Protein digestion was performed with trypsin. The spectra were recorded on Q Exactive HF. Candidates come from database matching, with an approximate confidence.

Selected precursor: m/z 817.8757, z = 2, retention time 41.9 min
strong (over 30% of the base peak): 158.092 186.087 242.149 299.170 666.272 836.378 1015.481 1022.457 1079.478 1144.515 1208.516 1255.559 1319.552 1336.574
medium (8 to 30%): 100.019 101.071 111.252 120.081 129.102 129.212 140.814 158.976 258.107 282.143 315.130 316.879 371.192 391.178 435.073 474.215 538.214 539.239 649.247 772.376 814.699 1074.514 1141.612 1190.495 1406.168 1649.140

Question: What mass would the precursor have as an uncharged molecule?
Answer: 1633.737 Da, the result of (m/z minus 1.00728) times 2.

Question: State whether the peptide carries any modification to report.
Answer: Yep: oxidation on M11.

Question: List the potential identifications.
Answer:
1. NALQEGWGIQM(ox)DEK	secure, 99%

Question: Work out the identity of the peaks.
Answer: 391.178 [y3] | 538.214 [y4] | 666.272 [y5] | 836.378 [y7] | 1022.457 [y8] | 1079.478 [y9] | 1208.516 [y10] | 1336.574 [y11] | 186.087 [b2] | 299.170 [b3] | 129.102 [y1-H2O] | 474.215 [y4-CH4SO] | 649.247 [y5-NH3] | 772.376 [y7-CH4SO] | 1015.481 [y9-CH4SO] | 1144.515 [y10-CH4SO] | 1319.552 [y11-NH3] | 282.143 [b3-NH3] | 539.239 [b5-NH3] | 158.092 [a2] | 242.149 [internal LQ] | 258.107 [internal QE] | 315.130 [internal QEG] | 371.192 [internal LQE] | 101.071 [immonium Q]